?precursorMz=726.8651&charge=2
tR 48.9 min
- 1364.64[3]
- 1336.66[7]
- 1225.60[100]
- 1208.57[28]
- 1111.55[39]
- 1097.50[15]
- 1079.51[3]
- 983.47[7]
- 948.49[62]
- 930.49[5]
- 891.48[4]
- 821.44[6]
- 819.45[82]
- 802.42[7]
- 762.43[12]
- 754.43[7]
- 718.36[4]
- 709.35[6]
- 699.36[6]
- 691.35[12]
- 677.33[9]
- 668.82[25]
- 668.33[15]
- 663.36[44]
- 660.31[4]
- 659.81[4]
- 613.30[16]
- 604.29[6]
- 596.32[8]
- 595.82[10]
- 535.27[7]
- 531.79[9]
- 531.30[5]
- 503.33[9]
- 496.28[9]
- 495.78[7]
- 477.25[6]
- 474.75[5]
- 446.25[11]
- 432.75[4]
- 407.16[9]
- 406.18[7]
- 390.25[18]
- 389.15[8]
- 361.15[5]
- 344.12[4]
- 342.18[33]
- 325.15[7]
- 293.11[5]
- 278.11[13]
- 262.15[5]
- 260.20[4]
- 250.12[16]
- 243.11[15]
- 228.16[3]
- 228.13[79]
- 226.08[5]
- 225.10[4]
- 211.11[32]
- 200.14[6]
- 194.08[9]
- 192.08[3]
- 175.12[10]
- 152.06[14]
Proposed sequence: VQNYEGVC[Carbamidomethyl]ISRK
Match probability: 99%
Elemental formula: C61H101N19O20S; Monoisotopic mass: 1451.7191 Da; Precursor error: -2.4 ppm; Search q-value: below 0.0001; Protein match: Large ribosomal subunit protein bL19 (rplS, Q5LNE8); Location: 42-53
Identified fragments:
200.14,a2
211.11,b2-NH3
228.13,b2
243.11,int QN
250.12,int NY-CO
278.11,int NY
293.11,int YE
325.15,b3-NH3
342.18,b3
361.15,int C[Carbamidomethyl]IS
389.15,int NYE-H2O
390.25,y3
407.16,int NYE
474.75,y8++
503.33,y4
613.30,y10++
663.36,y5
668.33,y11-H2O++
668.82,y11-NH3++
677.33,y11++
762.43,y6
802.42,y7-NH3
819.45,y7
948.49,y8
1111.55,y9
1208.57,y10-NH3
1225.60,y10

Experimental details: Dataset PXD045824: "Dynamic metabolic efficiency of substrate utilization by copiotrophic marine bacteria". The study covers Alteromonas macleodii and Ruegeria pomeroyi DSS-3. The sample: strain: DSS-3; material: cells; medium: glucose + acetate. For digestion, trypsin was used. Data acquired on Orbitrap Fusion.